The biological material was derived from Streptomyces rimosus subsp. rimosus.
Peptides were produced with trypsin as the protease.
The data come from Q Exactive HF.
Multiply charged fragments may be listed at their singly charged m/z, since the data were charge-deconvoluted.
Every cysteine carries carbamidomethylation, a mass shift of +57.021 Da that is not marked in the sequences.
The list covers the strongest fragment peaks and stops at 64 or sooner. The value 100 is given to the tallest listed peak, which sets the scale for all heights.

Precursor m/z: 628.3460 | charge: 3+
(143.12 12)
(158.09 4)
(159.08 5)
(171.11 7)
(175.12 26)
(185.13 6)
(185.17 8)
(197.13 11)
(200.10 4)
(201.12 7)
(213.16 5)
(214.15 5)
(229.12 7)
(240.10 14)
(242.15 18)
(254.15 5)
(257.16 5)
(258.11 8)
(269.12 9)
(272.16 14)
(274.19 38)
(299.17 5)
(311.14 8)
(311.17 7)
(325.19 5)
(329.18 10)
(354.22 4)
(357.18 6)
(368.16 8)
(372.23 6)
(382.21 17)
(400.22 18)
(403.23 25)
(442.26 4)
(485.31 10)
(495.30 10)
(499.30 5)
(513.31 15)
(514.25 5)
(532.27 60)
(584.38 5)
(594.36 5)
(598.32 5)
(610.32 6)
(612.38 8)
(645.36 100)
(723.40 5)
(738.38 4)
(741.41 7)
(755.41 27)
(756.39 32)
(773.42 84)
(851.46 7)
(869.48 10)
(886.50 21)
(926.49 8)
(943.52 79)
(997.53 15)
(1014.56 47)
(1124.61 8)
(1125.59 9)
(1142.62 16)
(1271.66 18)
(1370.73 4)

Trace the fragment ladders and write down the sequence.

Neutral precursor mass: 1882.016 Da, from m/z 628.3460 at charge 3+.

y series read C-terminus first; origin at water plus a proton (19.018):
y1 175.12: +156.10 = R
y2 274.19: +99.07 = V
y3 403.23: +129.04 = E
y4 532.27: +129.04 = E
y5 645.36: +113.09 = L/I
y6 773.42: +128.06 = Q
y7 886.50: +113.08 = L/I
y8 943.52: +57.02 = G
y9 1014.56: +71.04 = A
y10 1142.62: +128.06 = Q
y11 1271.66: +129.04 = E
y12 1370.73: +99.07 = V
From the final y ion to the whole peptide (MH+): 512.29 = a stretch that the mass alone does not identify

The b ions, taken from the N-terminus, build up from a proton (1.007):
b ion 242.15: +241.14 = a gap consistent with L/I + Q
b ion 329.18: +87.03 = S
b ion 400.22: +71.04 = A
b ion 513.31: +113.09 = L/I
b ion 612.38: +99.07 = V
b ion 741.41: +129.03 = E
b ion 869.48: +128.07 = Q
b ion 997.53: +128.05 = a gap consistent with Q, or A + G

That gives (241.14 Da)SALVEQAGLQLEEVR; these steps do not settle the rest. Mass does not tell L from I, so L stands for either.

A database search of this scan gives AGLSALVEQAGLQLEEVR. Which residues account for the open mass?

AGL weighs 241.143, for the gap of 241.14.
Total: 1882.016 Da calculated, 1882.016 Da from the precursor.

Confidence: very strong, 99%
Peaks accounted for:
143.12  int(GL-CO)
158.09  y1-NH3
159.08  int(SA)
171.11  int(GL)
175.12  y1
185.13  int(AL)
185.17  int(LV-CO)
200.10  int(QA)
201.12  int(LS)
213.16  int(LV)
214.15  a3
229.12  int(VE)
240.10  int(EQ-H2O)
242.15  b3
254.15  int(LSA-H2O)
257.16  y2-NH3
258.11  int(EQ)
272.16  int(LSA)
274.19  y2
299.17  int(GLQ)
311.17  b4-H2O
329.18  b4
357.18  int(VEQ)
372.23  a5
382.21  b5-H2O
400.22  b5
403.23  y3
485.31  a6
495.30  b6-H2O
513.31  b6
532.27  y4
584.38  a7
594.36  b7-H2O
612.38  b7
645.36  y5
723.40  b8-H2O
741.41  b8
755.41  y6-H2O
756.39  y6-NH3
773.42  y6
851.46  b9-H2O
869.48  b9
886.50  y7
926.49  y8-NH3
943.52  y8
997.53  b11
1014.56  y9
1124.61  y10-H2O
1125.59  y10-NH3
1142.62  y10
1271.66  y11
1370.73  y12